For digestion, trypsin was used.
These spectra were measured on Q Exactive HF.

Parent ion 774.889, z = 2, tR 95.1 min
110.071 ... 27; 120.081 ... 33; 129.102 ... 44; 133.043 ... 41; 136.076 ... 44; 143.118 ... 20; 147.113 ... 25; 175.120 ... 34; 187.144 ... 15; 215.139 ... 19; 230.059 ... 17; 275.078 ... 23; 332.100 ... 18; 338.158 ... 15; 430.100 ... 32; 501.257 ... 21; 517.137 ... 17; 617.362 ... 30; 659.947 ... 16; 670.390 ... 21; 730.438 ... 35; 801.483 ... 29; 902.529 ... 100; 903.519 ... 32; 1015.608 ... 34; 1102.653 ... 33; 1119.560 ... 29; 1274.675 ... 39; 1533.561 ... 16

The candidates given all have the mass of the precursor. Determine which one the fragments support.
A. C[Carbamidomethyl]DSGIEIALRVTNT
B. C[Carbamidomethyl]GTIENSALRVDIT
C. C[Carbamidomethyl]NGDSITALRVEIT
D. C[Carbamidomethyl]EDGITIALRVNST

Answer: C

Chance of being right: 0.99
Assigned peaks:
902.529  y8
133.043  a1
1274.675  y12
730.438  y6
1015.608  y9
1102.653  y10
430.100  b4-17
617.362  y5
801.483  y7
275.078  b2
215.139  y2-18
332.100  b3
517.137  b5-17